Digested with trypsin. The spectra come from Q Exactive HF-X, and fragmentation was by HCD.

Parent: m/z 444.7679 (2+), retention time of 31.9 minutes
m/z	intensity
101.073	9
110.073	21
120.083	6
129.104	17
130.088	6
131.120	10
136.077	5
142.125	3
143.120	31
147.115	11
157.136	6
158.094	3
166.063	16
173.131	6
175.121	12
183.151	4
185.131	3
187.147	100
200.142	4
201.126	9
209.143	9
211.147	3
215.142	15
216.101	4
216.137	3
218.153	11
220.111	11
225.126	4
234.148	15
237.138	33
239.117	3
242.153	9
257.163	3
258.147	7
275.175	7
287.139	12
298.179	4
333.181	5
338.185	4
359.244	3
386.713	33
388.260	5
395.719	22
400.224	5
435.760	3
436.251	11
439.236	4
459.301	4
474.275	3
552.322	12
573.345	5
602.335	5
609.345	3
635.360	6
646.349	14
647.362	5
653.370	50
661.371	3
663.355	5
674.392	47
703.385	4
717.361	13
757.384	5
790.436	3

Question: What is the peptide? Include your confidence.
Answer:
1. TITNALQK (confidence 99%)

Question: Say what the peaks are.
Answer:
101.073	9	Imm-Q
110.073	21	unknown
120.083	6	unknown
129.104	17	y_1-H2O+
130.088	6	y_1-NH3+
131.120	10	unknown
136.077	5	unknown
142.125	3	unknown
143.120	31	unknown
147.115	11	y_1+
157.136	6	unknown
158.094	3	unknown
166.063	16	unknown
173.131	6	unknown
175.121	12	unknown
183.151	4	unknown
185.131	3	unknown
187.147	100	a_2+
200.142	4	unknown
201.126	9	unknown
209.143	9	unknown
211.147	3	unknown
215.142	15	b_2+
216.101	4	unknown
216.137	3	unknown
218.153	11	unknown
220.111	11	unknown
225.126	4	unknown
234.148	15	unknown
237.138	33	unknown
239.117	3	unknown
242.153	9	unknown
257.163	3	y_2-H2O+
258.147	7	y_2-NH3+
275.175	7	y_2+
287.139	12	int. TNA
298.179	4	b_3-H2O+
333.181	5	unknown
338.185	4	unknown
359.244	3	unknown
386.713	33	unknown
388.260	5	y_3+
395.719	22	unknown
400.224	5	int. ITNA
435.760	3	prec-H2O++
436.251	11	prec-NH3++
439.236	4	unknown
459.301	4	y_4+
474.275	3	unknown
552.322	12	unknown
573.345	5	y_5+
602.335	5	unknown
609.345	3	unknown
635.360	6	unknown
646.349	14	unknown
647.362	5	unknown
653.370	50	unknown
661.371	3	unknown
663.355	5	unknown
674.392	47	y_6+
703.385	4	unknown
717.361	13	unknown
757.384	5	unknown
790.436	3	unknown

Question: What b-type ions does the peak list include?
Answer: b2.

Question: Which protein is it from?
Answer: Bacteriocin immunity protein (KII88_04630, A0AB35FYX0, Leuconostoc gelidum), residues 48 to 55.